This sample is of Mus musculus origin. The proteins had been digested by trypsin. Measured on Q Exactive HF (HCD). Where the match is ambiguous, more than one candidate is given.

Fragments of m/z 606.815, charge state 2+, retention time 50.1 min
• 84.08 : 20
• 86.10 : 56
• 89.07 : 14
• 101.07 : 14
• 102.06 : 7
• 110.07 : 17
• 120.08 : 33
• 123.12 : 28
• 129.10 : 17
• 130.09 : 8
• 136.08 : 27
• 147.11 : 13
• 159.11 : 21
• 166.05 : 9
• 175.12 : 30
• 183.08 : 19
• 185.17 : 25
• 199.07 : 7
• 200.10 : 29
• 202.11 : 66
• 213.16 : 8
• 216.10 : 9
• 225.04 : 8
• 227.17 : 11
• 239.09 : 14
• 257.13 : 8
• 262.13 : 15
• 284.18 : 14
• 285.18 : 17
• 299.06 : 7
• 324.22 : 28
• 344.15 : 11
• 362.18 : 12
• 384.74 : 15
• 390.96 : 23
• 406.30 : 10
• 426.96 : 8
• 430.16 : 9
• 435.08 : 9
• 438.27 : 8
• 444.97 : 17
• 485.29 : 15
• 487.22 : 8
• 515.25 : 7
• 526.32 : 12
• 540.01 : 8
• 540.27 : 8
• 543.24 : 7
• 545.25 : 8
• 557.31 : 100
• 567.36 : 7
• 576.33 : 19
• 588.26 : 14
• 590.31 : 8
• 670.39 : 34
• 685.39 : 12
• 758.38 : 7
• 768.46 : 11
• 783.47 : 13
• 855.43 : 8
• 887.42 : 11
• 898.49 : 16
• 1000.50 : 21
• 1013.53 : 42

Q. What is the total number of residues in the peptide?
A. 11 amino acid residues.

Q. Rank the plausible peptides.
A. AQDDLIPAVDR
Certainty: confident, 99%

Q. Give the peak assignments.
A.
m/z 86.10: Imm-L/I
m/z 101.07: Imm-Q
m/z 175.12: y1+
m/z 183.08: b2-NH3+
m/z 200.10: b2+
m/z 344.15: int. DDL
m/z 430.16: b4+
m/z 515.25: a5+
m/z 543.24: b5+
m/z 557.31: y5+
m/z 670.39: y6+
m/z 783.47: y7+
m/z 898.49: y8+
m/z 1013.53: y9+